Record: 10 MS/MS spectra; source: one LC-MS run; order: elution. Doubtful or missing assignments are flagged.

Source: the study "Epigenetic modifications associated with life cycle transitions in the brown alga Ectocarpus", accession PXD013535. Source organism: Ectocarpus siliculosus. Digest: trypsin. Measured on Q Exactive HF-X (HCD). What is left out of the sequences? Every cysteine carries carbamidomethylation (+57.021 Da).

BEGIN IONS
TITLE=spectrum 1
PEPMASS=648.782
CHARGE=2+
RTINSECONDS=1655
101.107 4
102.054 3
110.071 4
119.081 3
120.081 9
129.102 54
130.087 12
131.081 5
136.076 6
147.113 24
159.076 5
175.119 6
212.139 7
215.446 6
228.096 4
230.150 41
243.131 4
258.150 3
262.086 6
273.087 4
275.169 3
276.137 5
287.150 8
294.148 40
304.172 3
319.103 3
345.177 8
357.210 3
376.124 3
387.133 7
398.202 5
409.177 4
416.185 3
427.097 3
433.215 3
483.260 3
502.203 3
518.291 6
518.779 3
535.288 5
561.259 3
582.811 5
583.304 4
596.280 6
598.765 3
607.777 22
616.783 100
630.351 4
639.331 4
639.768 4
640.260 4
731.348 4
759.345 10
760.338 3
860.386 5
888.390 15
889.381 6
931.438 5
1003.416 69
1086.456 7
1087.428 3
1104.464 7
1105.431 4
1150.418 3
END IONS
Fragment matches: 101.107 is Imm-K, 102.054 is Imm-E, 120.081 is Imm-F, 129.102 is y1-H2O, 130.087 is y1-NH3, 136.076 is Imm-Y, 147.113 is y1, 230.150 is y2-CH4SO, 276.137 is y2-H2O, 287.150 is b2-NH3, 294.148 is y2, 304.172 is b2, 345.177 is y3-CH4SO, 409.177 is y3, 433.215 is b3, 502.203 is b7^2, 596.280 is b4, 616.783 is precursor-CH4SO^2, 639.768 is precursor-H2O^2, 640.260 is precursor-NH3^2, 731.348 is a5, 759.345 is b5, 888.390 is b6, 1003.416 is b7, 1086.456 is b8-CH4SO
Matches:
  FREYYEDM[Oxidation]K (confident, 99%)
Mods: oxidation on M8
Protein: Ribosomal protein L35, isoform CRA_b (Esi_0026_0025, D8LJI2)
Species: Ectocarpus siliculosus
Order not fixed by the main ion series: F1-R2

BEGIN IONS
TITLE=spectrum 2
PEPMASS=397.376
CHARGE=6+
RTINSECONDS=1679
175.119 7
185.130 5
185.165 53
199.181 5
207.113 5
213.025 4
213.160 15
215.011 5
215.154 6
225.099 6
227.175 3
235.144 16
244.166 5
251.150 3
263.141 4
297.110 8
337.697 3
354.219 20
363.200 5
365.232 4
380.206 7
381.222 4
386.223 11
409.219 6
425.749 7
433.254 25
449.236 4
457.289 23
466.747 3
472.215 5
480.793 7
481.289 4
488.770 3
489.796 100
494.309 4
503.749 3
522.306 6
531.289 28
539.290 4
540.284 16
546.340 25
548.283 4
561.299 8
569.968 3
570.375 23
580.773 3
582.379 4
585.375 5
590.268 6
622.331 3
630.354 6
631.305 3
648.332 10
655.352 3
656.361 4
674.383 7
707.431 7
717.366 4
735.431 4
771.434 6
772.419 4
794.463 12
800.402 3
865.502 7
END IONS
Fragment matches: 337.697 is y7^2, 386.223 is y8^2, 449.236 is y5, 569.968 is y16^3, 631.305 is b11^2, 674.383 is y7, 771.434 is y8
Matches:
  TEREGVGFNRDPIHPPKGSGTK (possible, 60%)
  something unlisted (possible, 40%)
Likely interfering peptide: VILASHLGRPK (3+, m/z 397.58): 213.160 is b2, 244.166 is y2, 457.289 is y4, 570.375 is y5, 707.431 is y6, 794.463 is y7, 865.502 is y8

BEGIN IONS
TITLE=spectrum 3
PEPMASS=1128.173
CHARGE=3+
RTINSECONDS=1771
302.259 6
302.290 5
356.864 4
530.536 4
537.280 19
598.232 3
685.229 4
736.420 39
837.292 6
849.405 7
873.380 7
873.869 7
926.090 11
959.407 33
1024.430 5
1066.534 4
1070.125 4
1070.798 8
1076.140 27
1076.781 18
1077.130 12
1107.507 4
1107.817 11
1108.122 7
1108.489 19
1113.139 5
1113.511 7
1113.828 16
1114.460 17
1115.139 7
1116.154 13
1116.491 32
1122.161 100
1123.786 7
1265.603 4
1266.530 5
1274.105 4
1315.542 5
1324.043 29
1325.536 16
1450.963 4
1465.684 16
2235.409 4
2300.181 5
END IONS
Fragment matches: 736.420 is y7, 837.292 is b10, 873.380 is b20^2, 959.407 is b22^2, 1122.161 is precursor-H2O^3, 1266.530 is b28^2, 1315.542 is b29-NH3^2, 1324.043 is b29^2, 1465.684 is y14
Matches:
  SGYGGGEGGDRAGGAPGRGEGDESTPAEDGGPPRPR (possible, 60%)
  something unlisted (possible, 40%)

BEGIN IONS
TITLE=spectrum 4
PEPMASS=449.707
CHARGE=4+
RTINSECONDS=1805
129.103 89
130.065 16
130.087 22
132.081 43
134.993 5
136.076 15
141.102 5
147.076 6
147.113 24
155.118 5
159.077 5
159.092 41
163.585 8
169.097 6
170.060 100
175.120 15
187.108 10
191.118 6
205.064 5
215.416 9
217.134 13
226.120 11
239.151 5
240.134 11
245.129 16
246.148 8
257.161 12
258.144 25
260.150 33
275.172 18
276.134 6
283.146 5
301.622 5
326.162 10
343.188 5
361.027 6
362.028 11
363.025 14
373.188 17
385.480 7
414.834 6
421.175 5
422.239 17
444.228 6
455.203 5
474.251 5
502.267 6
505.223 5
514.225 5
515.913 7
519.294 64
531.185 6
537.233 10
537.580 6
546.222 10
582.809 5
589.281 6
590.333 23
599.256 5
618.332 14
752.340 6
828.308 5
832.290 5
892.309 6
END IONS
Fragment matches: 129.103 is y1-H2O, 130.087 is y1-NH3, 147.113 is y1, 159.092 is Imm-W, 163.585 is b2-NH3^2, 257.161 is y2-H2O, 258.144 is y2-NH3, 260.150 is y4^2, 275.172 is y2, 301.622 is b4-NH3^2, 326.162 is b2-NH3, 343.188 is b2, 373.188 is int(PFQ), 422.239 is y3, 444.228 is int(APFQ), 455.203 is b3-NH3, 474.251 is y8^2, 502.267 is y4-NH3, 519.294 is y4, 531.185 is b8-NH3^2, 589.281 is y10^2, 590.333 is y5, 832.290 is b6-NH3
Matches:
  WREM[Oxidation]DDNDKAPFQK (confident, 99%)
Mods: oxidation on M4
Protein: ATHMG (ARABIDOPSIS THALIANA HIGH MOBILITY GROUP) transcription factor (Esi_0159_0039, D7FLE3)
Species: Ectocarpus siliculosus
Order not fixed by the main ion series: W1-R2, E3-M4, N7-K9

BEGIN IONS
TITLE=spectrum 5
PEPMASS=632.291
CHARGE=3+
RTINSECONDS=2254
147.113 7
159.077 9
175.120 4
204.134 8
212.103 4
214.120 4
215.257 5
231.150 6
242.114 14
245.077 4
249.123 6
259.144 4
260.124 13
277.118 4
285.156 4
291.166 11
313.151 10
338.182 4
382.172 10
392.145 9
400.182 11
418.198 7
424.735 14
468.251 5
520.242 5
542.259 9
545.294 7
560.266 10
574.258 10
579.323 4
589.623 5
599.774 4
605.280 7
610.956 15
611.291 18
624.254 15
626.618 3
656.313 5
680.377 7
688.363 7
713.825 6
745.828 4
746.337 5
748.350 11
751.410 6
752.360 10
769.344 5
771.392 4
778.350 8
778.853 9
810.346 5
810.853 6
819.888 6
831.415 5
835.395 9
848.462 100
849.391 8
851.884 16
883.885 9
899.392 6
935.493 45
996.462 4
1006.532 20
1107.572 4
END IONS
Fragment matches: 147.113 is y1, 204.134 is y2, 259.144 is b2-NH3, 291.166 is y3, 392.145 is int(FED), 520.242 is b4, 542.259 is y10-CH4SO^2, 560.266 is y6-CH4SO, 574.258 is y10^2, 610.956 is precursor-CH4SO^3, 611.291 is precursor-CH4SO^3 13C, 624.254 is y6, 626.618 is precursor-NH3^3, 688.363 is y7-CH4SO, 713.825 is y13-CH4SO^2, 745.828 is y13^2, 748.350 is b6, 752.360 is y7, 778.350 is y14-CH4SO^2, 778.853 is y14-CH4SO^2 13C, 810.346 is y14^2, 810.853 is y14^2 13C, 835.395 is y8-CH4SO, 849.391 is b7, 851.884 is y15-CH4SO^2, 883.885 is y15^2, 899.392 is y8, 996.462 is b8
Matches:
  KFEDIDTFM[Oxidation]KGM[Oxidation]ESGK (confident, 99%)
Mods: oxidation on M9 and oxidation on M12
Protein: Uncharacterized protein (Esi_0003_0221, D7FW46)
Species: Ectocarpus siliculosus
Order not fixed by the main ion series: I5-D6, G11-E13

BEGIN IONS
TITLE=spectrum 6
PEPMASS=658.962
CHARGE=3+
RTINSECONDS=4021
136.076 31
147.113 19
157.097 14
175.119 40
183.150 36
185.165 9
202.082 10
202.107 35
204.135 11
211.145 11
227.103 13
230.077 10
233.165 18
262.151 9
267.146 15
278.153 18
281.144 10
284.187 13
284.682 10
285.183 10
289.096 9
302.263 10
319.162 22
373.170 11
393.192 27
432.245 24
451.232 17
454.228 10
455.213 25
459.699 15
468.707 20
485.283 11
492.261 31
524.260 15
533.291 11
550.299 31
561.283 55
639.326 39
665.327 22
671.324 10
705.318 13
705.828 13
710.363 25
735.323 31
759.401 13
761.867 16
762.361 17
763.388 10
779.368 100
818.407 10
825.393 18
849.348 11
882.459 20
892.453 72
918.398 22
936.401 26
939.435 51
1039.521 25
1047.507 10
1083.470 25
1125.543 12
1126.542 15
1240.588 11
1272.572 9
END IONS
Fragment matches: 157.097 is b2, 175.119 is y1, 262.151 is y2, 373.170 is b4, 393.192 is y3, 454.228 is b5-H2O, 492.261 is y4, 639.326 is y5, 710.363 is y6, 825.393 is y7, 939.435 is y8, 1125.543 is y10, 1126.542 is y10 13C, 1272.572 is y11
Matches:
  GVDTVACM[Oxidation]SVNDAFVMSR (confident, 99%)
Mods: oxidation on M8
Protein: Peroxyredoxin (PRX5, D8LG20)
Species: Ectocarpus siliculosus
Order not fixed by the main ion series: G1-V2, D3-T4, V5-C7, S9-V10

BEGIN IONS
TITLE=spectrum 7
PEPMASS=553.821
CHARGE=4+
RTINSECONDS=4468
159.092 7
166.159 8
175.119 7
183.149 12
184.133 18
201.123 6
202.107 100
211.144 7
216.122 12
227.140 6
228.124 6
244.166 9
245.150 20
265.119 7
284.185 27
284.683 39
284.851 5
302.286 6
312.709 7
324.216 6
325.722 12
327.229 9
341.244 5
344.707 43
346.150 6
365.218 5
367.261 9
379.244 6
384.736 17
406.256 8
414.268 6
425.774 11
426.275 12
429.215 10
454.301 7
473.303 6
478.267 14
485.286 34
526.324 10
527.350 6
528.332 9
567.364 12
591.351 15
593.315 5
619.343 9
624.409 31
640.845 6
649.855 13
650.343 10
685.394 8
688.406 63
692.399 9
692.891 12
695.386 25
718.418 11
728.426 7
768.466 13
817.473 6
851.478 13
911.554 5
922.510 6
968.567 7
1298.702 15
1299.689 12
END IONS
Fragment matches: 201.123 is a2, 227.140 is b4-NH3^2, 312.709 is y6-CH4SO^2, 344.707 is y6^2, 414.268 is y4-CH4SO, 429.215 is int(PLAM[Oxidation]), 478.267 is y4, 591.351 is y5, 624.409 is y6-CH4SO, 640.845 is b13-H2O^2, 649.855 is b13^2, 688.406 is y6, 911.554 is b8, 1298.702 is b13
Matches:
  LDKLKEAIDASGGLIPLAM[Oxidation]IK (probable, 90%)
Mods: oxidation on M19
Protein: Uncharacterized protein (Esi_0430_0005, D8LN90)
Species: Ectocarpus siliculosus
Order not fixed by the main ion series: L1-I8, D9-G13, A18-K21

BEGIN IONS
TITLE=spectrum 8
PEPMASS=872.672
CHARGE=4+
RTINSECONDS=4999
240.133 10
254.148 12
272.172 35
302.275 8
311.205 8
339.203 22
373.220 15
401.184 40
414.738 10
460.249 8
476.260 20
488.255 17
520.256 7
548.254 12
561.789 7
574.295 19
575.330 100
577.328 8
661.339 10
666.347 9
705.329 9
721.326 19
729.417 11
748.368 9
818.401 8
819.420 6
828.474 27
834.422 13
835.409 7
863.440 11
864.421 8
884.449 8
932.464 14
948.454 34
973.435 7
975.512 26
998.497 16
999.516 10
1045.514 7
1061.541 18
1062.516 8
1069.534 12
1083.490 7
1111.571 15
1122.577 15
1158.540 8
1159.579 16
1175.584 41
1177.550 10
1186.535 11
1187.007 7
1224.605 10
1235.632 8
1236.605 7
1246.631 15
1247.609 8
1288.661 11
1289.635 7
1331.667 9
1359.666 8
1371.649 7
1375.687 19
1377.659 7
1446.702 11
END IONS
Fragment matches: 240.133 is int(PAA), 254.148 is int(VPG), 272.172 is y2, 339.203 is int(VPAA), 373.220 is y3, 401.184 is int(PGVM[Oxidation]), 414.738 is b9^2, 460.249 is y4, 476.260 is b5, 488.255 is b10^2, 548.254 is int(PGVM[Oxidation]F), 561.789 is b11^2, 574.295 is y5, 575.330 is b6, 661.339 is int(PGVM[Oxidation]FL), 721.326 is y6, 729.417 is b8, 828.474 is b9, 834.422 is y7, 948.454 is y8, 975.512 is b10, 1061.541 is y9, 1083.490 is y20^2, 1122.577 is b11, 1158.540 is y10-NH3, 1175.584 is y10, 1288.661 is y11, 1371.649 is y25-NH3^2, 1375.687 is y12
Matches:
  HVPAAVPGVM[Oxidation]FLSGGMSEEEASINLNLM[Oxidation]NSTPR (confident, 99%)
Mods: oxidation on M10 and oxidation on M28
Protein: Fructose-bisphosphate aldolase (FBA1, D7FNZ9)
Species: Ectocarpus siliculosus
Order not fixed by the main ion series: H1-A5, P7-G8, L12-S13, G14-A21, P32-R33

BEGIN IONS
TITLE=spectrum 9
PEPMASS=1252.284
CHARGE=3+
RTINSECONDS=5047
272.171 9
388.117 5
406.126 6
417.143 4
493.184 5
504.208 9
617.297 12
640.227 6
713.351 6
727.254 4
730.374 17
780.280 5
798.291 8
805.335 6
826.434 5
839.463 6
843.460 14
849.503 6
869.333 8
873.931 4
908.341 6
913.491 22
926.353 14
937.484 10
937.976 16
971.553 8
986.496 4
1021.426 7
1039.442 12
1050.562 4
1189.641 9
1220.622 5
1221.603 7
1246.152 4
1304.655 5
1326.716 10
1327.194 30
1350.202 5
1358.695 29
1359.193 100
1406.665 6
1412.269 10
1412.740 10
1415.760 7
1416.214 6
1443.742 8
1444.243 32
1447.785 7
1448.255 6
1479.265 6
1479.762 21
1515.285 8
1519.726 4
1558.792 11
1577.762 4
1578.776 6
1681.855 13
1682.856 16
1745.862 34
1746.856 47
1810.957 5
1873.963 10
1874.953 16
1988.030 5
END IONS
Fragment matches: 272.171 is y2, 388.117 is int(EEM[Oxidation]-H2O), 406.126 is int(EEM[Oxidation]), 493.184 is b4, 504.208 is int(PEYN), 640.227 is b5, 727.254 is b6, 730.374 is int(PEYNIL), 780.280 is b7-H2O, 798.291 is b7, 805.335 is b8-CH4SO, 869.333 is b8, 908.341 is b9-H2O, 913.491 is y9, 926.353 is b9, 937.484 is y18^2, 1021.426 is b10-H2O, 1039.442 is b10, 1050.562 is y20^2, 1189.641 is y11, 1304.655 is y12, 1350.202 is y25-NH3^2, 1358.695 is y25^2, 1443.742 is y27^2, 1479.265 is y28^2, 1577.762 is y15, 1578.776 is y15 13C, 1681.855 is y17-CH4SO, 1682.856 is y17-CH4SO 13C, 1745.862 is y17, 1746.856 is y17 13C, 1873.963 is y18, 1874.953 is y18 13C
Matches:
  AYEEM[Oxidation]SAAGIPEYNILIKPAGTDDYLPAGVM[Oxidation]AVPR (probable, 90%)
Mods: oxidation on M5 and oxidation on M31
Protein: Uncharacterized protein (Esi_0032_0127, D7FX62)
Species: Ectocarpus siliculosus
Order not fixed by the main ion series: A1-E4, P11-I15, P19-A20, G21-D23, Y25-L26, P27-V33, P34-R35

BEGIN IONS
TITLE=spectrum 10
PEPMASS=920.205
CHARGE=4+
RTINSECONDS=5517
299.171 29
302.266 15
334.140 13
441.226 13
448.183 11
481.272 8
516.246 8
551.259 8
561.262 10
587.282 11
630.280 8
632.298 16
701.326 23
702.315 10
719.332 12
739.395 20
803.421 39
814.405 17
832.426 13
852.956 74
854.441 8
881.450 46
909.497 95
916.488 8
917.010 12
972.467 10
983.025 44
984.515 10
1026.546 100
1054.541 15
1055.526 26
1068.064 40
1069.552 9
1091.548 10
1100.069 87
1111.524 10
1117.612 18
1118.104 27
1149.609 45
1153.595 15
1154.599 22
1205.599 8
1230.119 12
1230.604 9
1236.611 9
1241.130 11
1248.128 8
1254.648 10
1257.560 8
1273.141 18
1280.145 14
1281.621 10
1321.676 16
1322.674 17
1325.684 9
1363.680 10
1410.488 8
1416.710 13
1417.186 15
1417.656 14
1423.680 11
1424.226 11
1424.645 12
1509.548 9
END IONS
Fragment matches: 299.171 is b3, 334.140 is int(AFD), 441.226 is y7^2, 448.183 is int(NAFD), 561.262 is b5, 632.298 is b6, 701.326 is b7-H2O, 702.315 is b7-NH3, 719.332 is b7, 739.395 is y12^2, 803.421 is y13^2, 814.405 is b8-H2O, 832.426 is b8, 852.956 is y14^2, 881.450 is y7, 909.497 is y15^2, 972.467 is b10-H2O, 983.025 is y16^2, 1026.546 is y17^2, 1068.064 is y18-CH4SO^2, 1091.548 is y18-NH3^2, 1100.069 is y18^2, 1111.524 is y9, 1149.609 is y19^2, 1241.130 is y21-CH4SO^2, 1273.141 is y21^2, 1321.676 is y11, 1322.674 is y11 13C, 1423.680 is y24^2
Matches:
  INAFDASIGTE[Methyl]SCVM[Oxidation]SFIVQRPITEPGFYLER (confident, 99%)
Mods: methylation on E11 and oxidation on M15
Protein: Ribulose bisphosphate carboxylase small subunit (rbcS, P24395)
Species: Ectocarpus siliculosus
Order not fixed by the main ion series: I1-A3, F4-D5, G9-E11, S12-C13, P22-I23, T24-E25, P26-R32